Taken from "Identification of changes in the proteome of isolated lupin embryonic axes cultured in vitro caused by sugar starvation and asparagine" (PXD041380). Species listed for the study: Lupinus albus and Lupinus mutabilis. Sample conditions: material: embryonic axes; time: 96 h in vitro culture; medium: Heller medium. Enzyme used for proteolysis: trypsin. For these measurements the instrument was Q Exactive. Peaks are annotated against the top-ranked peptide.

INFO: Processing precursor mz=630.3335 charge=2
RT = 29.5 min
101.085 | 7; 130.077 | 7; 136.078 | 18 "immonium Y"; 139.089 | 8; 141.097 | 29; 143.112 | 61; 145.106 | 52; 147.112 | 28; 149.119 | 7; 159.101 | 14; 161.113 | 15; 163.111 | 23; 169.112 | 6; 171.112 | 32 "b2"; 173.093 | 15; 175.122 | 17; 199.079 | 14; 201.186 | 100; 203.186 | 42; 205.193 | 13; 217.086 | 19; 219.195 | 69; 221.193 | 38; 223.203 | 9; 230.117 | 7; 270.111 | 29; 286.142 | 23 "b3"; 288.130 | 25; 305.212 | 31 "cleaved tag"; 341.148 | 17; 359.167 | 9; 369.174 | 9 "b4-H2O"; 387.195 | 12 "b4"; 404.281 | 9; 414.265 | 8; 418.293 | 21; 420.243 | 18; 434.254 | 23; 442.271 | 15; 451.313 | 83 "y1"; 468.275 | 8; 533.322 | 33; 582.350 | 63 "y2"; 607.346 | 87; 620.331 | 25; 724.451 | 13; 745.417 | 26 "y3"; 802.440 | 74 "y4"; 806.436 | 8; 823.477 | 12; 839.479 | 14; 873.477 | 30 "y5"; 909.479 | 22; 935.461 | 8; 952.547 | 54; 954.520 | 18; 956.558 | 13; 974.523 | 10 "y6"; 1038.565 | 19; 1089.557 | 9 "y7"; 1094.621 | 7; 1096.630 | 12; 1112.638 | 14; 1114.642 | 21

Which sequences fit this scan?
1. VADTAGYMK(+304.21) - 99%